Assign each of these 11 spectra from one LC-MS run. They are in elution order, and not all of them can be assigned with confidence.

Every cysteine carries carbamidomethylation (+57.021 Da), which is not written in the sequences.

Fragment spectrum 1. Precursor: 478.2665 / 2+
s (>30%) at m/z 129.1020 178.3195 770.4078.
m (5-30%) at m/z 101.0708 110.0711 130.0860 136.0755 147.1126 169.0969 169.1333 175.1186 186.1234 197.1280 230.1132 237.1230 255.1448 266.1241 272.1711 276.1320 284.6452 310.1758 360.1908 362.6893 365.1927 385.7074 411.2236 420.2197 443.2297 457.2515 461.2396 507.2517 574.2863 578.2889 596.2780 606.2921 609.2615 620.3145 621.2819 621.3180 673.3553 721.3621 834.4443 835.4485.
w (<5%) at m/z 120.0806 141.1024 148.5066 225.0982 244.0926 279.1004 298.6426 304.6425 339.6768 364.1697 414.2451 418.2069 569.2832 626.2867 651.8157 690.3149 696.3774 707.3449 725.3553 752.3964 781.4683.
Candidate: GKPVYTYK (firm)
Elemental formula: C46H70N10O12; Calculated monoisotopic mass: 954.5175 Da; Explained intensity: 45%; Order not shown by the fragments: G1-K2
Labelled peaks:
129.10,y1-H2O
130.09,y1-NH3
136.08,Y immonium
147.11,y1
169.10,b2-NH3
186.12,b2
310.18,y2
360.19,int(PVY)
385.71,y6++
411.22,y3
461.24,int(PVYT)
574.29,y4
673.36,y5
752.40,y6-H2O
770.41,y6

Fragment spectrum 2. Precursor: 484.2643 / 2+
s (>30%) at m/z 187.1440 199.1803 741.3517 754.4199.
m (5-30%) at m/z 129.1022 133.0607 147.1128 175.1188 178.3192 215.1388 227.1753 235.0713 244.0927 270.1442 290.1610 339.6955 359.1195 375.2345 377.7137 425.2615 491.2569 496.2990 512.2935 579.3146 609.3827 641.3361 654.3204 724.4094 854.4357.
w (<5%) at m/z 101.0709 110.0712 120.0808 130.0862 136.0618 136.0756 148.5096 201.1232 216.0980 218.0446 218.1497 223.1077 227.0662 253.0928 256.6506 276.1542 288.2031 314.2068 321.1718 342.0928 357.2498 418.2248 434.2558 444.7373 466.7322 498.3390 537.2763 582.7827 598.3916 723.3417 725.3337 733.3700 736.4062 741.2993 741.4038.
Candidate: IISYGTASR (good)
Elemental formula: C42H70N12O14; Calculated monoisotopic mass: 966.5134 Da; Explained intensity: 36%; Order not shown by the fragments: G5-S8
Labelled peaks:
136.08,Y immonium
175.12,y1
199.18,a2
227.18,b2
314.21,b3
491.26,y5
654.32,y6
723.34,y7-H2O
741.35,y7
854.44,y8
Probably co-isolated: DQDLAHLR, 2+, precursor 484.25. Ions: b2 244.09, y2 288.20, b3 359.12, y3 425.26, y4 496.30, y5 609.38, y6 724.41

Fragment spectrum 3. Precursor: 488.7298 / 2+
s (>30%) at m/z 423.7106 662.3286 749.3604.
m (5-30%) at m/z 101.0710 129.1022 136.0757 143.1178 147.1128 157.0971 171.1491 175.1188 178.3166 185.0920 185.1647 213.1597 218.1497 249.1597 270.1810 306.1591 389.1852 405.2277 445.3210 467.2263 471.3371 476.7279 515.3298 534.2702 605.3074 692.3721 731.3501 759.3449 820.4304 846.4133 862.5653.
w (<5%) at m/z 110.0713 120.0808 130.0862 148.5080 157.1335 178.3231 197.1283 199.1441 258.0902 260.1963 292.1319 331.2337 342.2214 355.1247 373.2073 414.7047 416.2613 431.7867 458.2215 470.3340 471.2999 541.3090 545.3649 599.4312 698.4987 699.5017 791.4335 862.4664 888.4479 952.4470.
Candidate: QEGQDLMR (speculative)
Labelled peaks:
101.07,a1
175.12,y1
306.16,y2
534.27,y4
662.33,y5

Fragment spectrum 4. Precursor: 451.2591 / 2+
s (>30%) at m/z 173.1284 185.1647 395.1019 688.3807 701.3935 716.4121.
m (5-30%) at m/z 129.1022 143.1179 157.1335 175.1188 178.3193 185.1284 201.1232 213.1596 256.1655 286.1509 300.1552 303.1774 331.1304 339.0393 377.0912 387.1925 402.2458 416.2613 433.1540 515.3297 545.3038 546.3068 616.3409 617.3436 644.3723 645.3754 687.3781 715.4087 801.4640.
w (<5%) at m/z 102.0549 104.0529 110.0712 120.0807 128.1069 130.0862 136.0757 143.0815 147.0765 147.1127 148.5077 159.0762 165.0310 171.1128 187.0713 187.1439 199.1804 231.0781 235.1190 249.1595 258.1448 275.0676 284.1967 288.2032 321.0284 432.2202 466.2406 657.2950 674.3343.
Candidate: SLGELVQR (fair) or SIGEVLAGR (speculative)
Different peptides fit this precursor.
Labelled peaks (first sequence):
102.05,E immonium
173.13,a2
175.12,y1
201.12,b2
258.14,b3
286.15,y2-NH3
300.16,int(LGE)
303.18,y2
402.25,y3
515.33,y4
644.37,y5
701.39,y6

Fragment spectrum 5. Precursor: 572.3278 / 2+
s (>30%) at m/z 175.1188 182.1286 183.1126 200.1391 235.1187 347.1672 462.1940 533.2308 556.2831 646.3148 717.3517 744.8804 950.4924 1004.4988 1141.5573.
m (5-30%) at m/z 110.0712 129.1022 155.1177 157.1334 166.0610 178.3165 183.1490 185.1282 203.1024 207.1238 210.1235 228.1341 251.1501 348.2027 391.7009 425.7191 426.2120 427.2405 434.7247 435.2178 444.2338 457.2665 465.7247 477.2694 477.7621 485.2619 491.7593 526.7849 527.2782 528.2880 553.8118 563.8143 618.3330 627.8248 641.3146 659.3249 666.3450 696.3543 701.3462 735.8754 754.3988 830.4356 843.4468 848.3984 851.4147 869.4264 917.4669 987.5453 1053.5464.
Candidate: RLEAEGLLSR (speculative)
Labelled peaks:
175.12,y1
563.81,prec-NH3++
987.55,y9

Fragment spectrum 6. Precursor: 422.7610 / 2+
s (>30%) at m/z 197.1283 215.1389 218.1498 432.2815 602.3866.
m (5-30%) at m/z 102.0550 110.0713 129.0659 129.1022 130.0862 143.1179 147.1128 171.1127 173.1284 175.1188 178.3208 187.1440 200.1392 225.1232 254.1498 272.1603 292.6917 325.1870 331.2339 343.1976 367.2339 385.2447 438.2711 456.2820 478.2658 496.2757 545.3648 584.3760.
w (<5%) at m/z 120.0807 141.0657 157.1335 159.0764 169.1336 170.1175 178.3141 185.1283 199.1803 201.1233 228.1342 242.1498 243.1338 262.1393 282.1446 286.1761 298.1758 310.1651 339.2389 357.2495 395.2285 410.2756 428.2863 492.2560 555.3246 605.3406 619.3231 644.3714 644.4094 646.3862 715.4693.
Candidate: EIGLTLAK (firm)
Elemental formula: C38H69N9O12; Calculated monoisotopic mass: 843.5066 Da; Explained intensity: 65%; Order not shown by the fragments: none
Labelled peaks:
102.06,a1
129.10,y1-H2O
130.09,y1-NH3
143.12,int(IG-CO)
147.11,y1
157.13,int(LA-CO)
171.11,int(IG)
185.13,int(LA)
200.14,y2-H2O
201.12,y2-NH3
215.14,a2
218.15,y2
225.12,b2-H2O
243.13,b2
272.16,a3
282.14,b3-H2O
286.18,int(TLA)
292.69,y6-H2O++
331.23,y3
385.24,int(IGLT)
395.23,b4-H2O
432.28,y4
496.28,b5-H2O
545.36,y5
584.38,y6-H2O
602.39,y6
715.47,y7

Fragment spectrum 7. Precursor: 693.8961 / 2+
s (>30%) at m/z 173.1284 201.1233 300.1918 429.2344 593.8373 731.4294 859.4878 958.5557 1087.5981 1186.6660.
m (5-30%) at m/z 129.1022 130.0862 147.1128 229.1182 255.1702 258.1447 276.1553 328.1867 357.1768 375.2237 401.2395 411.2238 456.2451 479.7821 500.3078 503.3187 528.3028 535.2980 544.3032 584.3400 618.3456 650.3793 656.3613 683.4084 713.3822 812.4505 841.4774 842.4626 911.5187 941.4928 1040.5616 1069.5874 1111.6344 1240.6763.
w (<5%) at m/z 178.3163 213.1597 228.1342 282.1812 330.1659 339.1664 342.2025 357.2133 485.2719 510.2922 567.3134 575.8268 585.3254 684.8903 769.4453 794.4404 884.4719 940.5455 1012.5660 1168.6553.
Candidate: none found

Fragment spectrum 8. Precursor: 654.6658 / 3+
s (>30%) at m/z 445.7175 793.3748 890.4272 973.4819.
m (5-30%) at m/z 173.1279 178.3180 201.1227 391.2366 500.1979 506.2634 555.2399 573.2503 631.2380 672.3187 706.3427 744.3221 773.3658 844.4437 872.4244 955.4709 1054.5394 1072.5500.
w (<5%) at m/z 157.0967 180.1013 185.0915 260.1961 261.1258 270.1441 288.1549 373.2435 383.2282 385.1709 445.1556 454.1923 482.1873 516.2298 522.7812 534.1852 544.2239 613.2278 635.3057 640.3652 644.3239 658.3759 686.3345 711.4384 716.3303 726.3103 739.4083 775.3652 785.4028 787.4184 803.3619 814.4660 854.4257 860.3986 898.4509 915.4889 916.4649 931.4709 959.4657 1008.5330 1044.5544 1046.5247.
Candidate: LSSIKEEEGVPSAEDMIK (firm)
Elemental formula: C83H140N20O32S; Calculated monoisotopic mass: 1960.9663 Da; Explained intensity: 78%; Order not shown by the fragments: L1-S2, I4-E6, I17-K18
Labelled peaks:
157.10,int(GV)
173.13,a2
185.09,int(PS)
201.12,b2
260.20,y2
270.14,b3-H2O
288.15,b3
383.23,b4-H2O
385.17,int(PSAE)
391.24,y3
445.16,int(EEEG)
445.72,y8++
500.20,int(PSAED)
506.26,y4
516.23,int(KEEE)
631.24,int(PSAEDM)
635.31,y5
640.37,b6-H2O
658.38,b6
706.34,y6
775.37,y7-H2O
787.42,b7
793.37,y7
872.42,y8-H2O
890.43,y8
898.45,b8-H2O
916.46,b8
955.47,b9-H2O
973.48,b9
1044.55,a10
1046.52,y10
1054.54,b10-H2O
1072.55,b10

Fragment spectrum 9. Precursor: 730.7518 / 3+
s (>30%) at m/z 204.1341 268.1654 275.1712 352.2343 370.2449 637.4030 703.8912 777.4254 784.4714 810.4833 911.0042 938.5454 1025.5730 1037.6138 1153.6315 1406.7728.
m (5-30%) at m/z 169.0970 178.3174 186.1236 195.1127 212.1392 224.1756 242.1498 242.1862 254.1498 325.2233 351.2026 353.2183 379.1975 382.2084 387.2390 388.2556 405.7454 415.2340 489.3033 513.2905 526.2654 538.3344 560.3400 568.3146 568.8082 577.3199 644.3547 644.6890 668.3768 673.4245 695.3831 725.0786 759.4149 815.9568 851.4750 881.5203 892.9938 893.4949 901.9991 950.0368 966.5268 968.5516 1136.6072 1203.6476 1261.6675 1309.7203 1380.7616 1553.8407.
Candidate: unknown

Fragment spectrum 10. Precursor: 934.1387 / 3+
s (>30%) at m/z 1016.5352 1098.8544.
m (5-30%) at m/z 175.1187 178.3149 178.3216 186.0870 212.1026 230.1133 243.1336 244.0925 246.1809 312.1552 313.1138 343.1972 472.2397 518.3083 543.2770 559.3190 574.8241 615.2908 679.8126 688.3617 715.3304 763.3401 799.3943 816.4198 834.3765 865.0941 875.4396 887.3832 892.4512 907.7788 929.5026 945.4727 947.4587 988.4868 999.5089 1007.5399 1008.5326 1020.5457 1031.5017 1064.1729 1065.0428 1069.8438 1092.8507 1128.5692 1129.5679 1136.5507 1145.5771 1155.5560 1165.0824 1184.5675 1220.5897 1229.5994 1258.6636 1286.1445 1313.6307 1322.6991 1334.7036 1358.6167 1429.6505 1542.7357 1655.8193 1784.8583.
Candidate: no confident match

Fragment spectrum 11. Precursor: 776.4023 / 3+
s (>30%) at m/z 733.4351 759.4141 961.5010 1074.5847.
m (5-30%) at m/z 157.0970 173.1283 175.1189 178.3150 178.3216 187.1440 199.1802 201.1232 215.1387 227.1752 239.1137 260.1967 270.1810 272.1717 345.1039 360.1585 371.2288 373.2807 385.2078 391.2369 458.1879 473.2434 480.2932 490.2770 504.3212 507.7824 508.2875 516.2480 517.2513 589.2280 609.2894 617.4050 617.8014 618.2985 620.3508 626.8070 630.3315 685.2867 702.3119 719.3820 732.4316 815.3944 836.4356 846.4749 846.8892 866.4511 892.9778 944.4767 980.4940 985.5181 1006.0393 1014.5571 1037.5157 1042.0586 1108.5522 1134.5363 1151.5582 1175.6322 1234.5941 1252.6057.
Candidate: no confident match

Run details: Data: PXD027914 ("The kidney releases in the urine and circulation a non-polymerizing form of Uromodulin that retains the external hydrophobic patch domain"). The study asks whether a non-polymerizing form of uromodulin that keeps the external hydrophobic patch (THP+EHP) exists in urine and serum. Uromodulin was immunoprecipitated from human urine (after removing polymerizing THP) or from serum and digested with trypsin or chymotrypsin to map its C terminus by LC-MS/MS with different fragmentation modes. Experimental condition: organism: Homo sapiens; method: Orbitrap Fusion Lumos, trypsin digest, EThcD. Enzymatic digestion was performed using trypsin. The data were collected using HCD fragmentation.